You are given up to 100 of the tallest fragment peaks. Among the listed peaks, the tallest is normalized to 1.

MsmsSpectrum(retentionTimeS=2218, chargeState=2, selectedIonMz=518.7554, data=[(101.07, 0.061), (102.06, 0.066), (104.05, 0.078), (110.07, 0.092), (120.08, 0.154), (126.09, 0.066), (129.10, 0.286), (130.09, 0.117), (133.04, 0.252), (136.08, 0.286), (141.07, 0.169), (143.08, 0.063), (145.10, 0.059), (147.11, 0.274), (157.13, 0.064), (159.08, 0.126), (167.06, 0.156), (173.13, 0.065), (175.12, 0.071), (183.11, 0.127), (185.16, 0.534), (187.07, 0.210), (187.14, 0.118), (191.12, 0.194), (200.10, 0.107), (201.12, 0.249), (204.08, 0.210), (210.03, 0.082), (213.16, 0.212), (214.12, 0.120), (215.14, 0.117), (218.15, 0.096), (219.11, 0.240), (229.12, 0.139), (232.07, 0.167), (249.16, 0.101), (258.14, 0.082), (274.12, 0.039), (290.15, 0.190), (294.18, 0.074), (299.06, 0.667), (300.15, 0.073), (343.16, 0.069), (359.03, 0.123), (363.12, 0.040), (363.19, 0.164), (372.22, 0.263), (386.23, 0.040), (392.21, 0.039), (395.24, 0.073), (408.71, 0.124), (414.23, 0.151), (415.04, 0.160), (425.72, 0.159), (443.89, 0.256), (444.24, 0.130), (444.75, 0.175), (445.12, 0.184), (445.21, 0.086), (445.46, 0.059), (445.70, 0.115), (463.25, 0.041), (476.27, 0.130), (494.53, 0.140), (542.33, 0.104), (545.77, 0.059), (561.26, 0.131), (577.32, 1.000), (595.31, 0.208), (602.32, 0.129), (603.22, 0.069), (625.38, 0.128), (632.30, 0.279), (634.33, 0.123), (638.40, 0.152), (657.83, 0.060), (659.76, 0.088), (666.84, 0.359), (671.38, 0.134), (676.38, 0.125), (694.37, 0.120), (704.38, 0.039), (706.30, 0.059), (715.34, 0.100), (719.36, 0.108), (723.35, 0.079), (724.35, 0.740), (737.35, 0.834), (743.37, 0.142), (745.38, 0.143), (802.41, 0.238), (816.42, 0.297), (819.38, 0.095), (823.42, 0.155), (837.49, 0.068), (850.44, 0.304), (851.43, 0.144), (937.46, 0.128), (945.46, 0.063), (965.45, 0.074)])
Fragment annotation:
102.06 → imm(E)
129.10 → y1-H2O
130.09 → y1-NH3
133.04 → imm(C(cam))
147.11 → y1
159.08 → a2
187.07 → b2
258.14 → y2-H2O
300.15 → b3
363.19 → y3
425.72 → y7++
476.27 → y4
577.32 → y5
737.35 → y6
850.44 → y7
965.45 → y8
Top hit: ADIC(+57.02)TLSEK (0.99)
Formula: C42H73N11O17S
Calculated mass: 1035.4907 Da
Precursor mass error: +5.4 ppm
Intensity explained: 25%
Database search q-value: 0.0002
Taxon: Homo sapiens
Measured neutral mass: 1035.496 Da

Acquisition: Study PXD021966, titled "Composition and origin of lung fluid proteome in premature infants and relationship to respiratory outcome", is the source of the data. Taxonomy: Homo sapiens. The sample: material: tracheal aspirate; clinical group: intubated premature infant with lung injury. The proteins were cleaved with trypsin. The measurements used Q Exactive as the mass spectrometer and HCD for fragmentation.